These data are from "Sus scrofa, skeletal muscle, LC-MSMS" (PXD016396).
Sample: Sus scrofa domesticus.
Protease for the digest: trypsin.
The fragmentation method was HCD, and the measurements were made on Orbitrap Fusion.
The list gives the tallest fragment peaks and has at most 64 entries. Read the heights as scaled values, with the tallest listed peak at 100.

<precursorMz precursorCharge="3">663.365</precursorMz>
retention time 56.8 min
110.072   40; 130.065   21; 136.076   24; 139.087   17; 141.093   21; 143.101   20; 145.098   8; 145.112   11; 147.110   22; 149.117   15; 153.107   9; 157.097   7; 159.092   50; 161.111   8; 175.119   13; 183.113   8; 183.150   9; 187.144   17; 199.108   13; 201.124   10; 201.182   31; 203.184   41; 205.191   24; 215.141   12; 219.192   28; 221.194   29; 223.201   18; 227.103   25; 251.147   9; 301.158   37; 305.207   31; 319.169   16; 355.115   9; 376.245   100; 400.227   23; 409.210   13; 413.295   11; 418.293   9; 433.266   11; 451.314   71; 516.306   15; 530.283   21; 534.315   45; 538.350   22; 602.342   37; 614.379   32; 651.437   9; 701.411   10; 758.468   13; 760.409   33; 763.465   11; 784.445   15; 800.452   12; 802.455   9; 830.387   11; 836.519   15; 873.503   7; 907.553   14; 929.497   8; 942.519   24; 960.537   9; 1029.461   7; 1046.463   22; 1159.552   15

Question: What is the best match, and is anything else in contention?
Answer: (itraq8)-AGTPELSVEWYK(itraq8)
Confidence: 0.99

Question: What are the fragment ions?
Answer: b1 376.25 | y1 451.31 | imm(W) 159.09 | b3 534.32 | b5 760.41 | y2 614.38 | b7-H2O 942.52 | imm(Y) 136.08 | b3-H2O 516.31 | y3 800.45 | b2 433.27 | b7 960.54 | y4 929.50 | b6 873.50

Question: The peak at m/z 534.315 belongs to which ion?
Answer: That's b3 at m/z 534.315, in other words the first 3 residues (AGT), charge 1+.

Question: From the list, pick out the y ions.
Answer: y1, y2, y3 and y4.

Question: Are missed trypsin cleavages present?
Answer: Missed sites: 0.